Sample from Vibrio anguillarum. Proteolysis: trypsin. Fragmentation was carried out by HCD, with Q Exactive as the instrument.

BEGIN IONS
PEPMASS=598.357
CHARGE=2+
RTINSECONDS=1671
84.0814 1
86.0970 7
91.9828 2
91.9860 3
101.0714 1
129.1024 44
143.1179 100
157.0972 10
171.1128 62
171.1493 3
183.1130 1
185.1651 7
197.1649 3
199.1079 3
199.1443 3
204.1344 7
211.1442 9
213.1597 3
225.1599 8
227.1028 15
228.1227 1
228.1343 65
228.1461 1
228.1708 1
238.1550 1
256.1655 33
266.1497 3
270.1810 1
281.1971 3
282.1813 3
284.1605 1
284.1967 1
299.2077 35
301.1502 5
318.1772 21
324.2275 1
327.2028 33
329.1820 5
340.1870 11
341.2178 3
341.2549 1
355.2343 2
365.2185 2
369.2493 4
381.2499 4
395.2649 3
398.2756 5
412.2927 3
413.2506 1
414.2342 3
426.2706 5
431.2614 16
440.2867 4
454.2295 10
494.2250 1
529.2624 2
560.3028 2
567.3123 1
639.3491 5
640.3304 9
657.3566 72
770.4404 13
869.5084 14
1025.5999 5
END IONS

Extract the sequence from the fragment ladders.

The precursor appears at m/z 598.357 with charge 2+; its neutral mass is 1194.699 Da.

We read the y series from the C-terminus, starting from water plus a proton (19.018):
y2 204.1344: +185.1166 = a gap that fits G + K (order open)
y3 318.1772: +114.0428 = N
y4 431.2614: +113.0842 = L/I
y5 560.3028: +129.0414 = E
y6 657.3566: +97.0538 = P
y7 770.4404: +113.0838 = L/I
y8 869.5084: +99.0680 = V
y(n) 1025.5999: +156.0915 = a gap that fits R, or G + V (order open)
MH+ minus the last y ion: 170.11 = a gap that fits A + V, or G + L/I (order open)

b series from the N-terminal end, starting value H+ (1.007):
b2 171.1128: +170.1055 = a gap that fits A + V, or G + L/I (order open)
b3 228.1343: +57.0215 = G
b4 327.2028: +99.0685 = V
b5 426.2706: +99.0678 = V

From these steps alone: <gap 170.1055>GVVLPELN<gap 185.1166>. Leu and Ile weigh the same, so both are written L.

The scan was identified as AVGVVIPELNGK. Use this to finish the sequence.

The gap of 170.1055 is AV, calculated 170.106.
The gap of 185.1166 is GK, calculated 185.116.
Total: 1194.697 Da calculated, 1194.699 Da from the precursor.

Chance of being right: 99%
Fragment ions: imm K-NH3 84.0814, imm L/I 86.0970, y1-H2O 129.1024, a2 143.1179, int VG 157.0972, b2 171.1128, int VV-CO 171.1493, int VI-CO 185.1651, int PE-CO 199.1079, int VV 199.1443, y2 204.1344, int IP 211.1442, int VI 213.1597, int PE 227.1028, b3 228.1343, int VGV 256.1655, a4 299.2077, y3-NH3 301.1502, y3 318.1772, b4 327.2028, y6++ 329.1820, int IPE 340.1870, int VGVV 355.2343, int GVVI 369.2493, a5 398.2756, y4-H2O 413.2506, y4-NH3 414.2342, b5 426.2706, y4 431.2614, int PELN 454.2295, y5 560.3028, y6-H2O 639.3491, y6-NH3 640.3304, y6 657.3566, y7 770.4404, y8 869.5084, y10 1025.5999